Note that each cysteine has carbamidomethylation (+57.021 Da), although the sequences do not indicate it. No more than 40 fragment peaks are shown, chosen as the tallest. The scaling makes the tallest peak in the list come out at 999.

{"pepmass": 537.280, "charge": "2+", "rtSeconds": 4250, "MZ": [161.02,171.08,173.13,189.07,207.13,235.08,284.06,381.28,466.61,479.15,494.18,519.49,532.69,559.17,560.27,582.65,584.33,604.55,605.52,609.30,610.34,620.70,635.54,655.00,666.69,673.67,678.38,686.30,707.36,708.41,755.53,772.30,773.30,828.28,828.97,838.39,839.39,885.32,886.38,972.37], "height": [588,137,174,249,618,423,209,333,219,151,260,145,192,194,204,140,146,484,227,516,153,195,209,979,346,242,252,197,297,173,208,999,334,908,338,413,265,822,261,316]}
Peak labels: y3 at 381.28 | y4 at 494.18 | y5 at 609.30 | y6 at 772.30 | y7 at 885.32 | y8 at 972.37 | b2 at 189.07 | b2-18 at 171.08 | b3-18 at 284.06 | a2 at 161.02 | y5 iso1 at 610.34 | y6 iso1 at 773.30 | y7 iso1 at 886.38
Match: TSLYDISFK
Match confidence: almost certain, 99%
Molecular formula: C50H76N10O16
Calculated monoisotopic mass: 1072.5441 Da
Share of listed intensity explained: 38%
Backbone bonds with an ion: 6 of 8
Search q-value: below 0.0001
From protein: Hydrolase, carbon-nitrogen family (HMPREF0389_00106, D6GRA1)
Taxon: Filifactor alocis
Observed mass: 1072.545 Da
Order not shown by the fragments: S7-K9

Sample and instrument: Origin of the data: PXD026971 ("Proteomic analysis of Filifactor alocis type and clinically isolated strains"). Species: Filifactor alocis. Experimental condition: material: cells; medium: fastidious anaerobe agar; time: 3 days; extract: tryptic digest (PreOmics iST). The digestion used trypsin. Mass spectrometer Orbitrap Fusion, fragmentation HCD. The fragment scans are low resolution (about ±0.5 m/z).